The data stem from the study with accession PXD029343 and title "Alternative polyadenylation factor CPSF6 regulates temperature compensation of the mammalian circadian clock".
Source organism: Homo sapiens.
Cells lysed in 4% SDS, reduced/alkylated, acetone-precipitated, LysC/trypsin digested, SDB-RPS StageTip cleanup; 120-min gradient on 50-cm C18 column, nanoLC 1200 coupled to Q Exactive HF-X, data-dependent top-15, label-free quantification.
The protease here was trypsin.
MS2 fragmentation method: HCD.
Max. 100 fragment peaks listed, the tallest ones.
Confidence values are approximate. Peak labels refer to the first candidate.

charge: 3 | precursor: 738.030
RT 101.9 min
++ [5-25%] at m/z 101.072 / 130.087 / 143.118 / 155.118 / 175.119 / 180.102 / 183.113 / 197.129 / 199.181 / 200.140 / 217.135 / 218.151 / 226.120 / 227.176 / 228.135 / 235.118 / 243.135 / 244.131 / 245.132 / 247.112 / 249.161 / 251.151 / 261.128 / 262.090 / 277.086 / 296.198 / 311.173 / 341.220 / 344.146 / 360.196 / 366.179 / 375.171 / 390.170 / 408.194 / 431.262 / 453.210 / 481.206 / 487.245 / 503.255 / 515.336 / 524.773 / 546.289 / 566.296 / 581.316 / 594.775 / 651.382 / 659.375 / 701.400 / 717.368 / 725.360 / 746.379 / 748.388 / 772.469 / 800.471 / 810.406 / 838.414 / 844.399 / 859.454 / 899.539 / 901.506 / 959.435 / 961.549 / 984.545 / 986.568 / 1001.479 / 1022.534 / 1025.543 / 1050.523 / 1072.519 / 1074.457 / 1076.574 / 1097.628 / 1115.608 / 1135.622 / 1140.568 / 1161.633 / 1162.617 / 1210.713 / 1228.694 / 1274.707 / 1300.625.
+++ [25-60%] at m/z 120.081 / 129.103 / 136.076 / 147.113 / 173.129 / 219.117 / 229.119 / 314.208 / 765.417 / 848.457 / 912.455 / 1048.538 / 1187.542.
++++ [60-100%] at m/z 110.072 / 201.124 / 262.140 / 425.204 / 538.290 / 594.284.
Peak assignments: 147.113 y1 +K, 262.140 y2 +D, 425.204 y3 +Y, 538.290 y4 +L, 651.382 y5 +I, 765.417 y6 +N, 912.455 y7 +M(ox), 1025.543 y8 +L, 1140.568 y9 +D, 229.119 b2 +LD, 344.146 b3 +D, 594.284 b5 +IH, 838.414 b7 +PF, 1001.479 b8 +Y, 1072.519 b9 +A, 1187.542 b10 +D, 1300.625 b11 +L, 129.103 y1-H2O, 130.087 y1-NH3, 244.131 y2-H2O, 748.388 y6-NH3, 848.457 y7-CH4SO, 1076.574 y9-CH4SO, 201.124 a2, 566.296 a5, 199.181 int IL-CO, 200.140 int NI-CO, 227.176 int IL, 228.135 int NI, 251.151 int IH, 261.128 int LM(ox), 341.220 int NIL, 366.179 int DIH, 375.171 int LM(ox)N, 408.194 int PFY, 481.206 int DDIH, 110.072 imm. H, 120.081 imm. F, 136.076 imm. Y
Proposed sequence: LDDIHPFYADLM(ox)NILYDK (prob. 99%)
Modified residues: oxidation on M12 | Elemental formula: C102H150N22O31S | Theoretical neutral mass: 2211.0558 Da | Intensity explained: 60% | Backbone bonds with an ion: 14 of 17 | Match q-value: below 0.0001 | Protein match: GTP-binding protein 4 (GTPBP4, Q9BZE4) | Position in protein: 72-89 | Precursor neutral mass: 2211.068 Da | Stretches of unproven order: L1-D2, I4-H5, P6-F7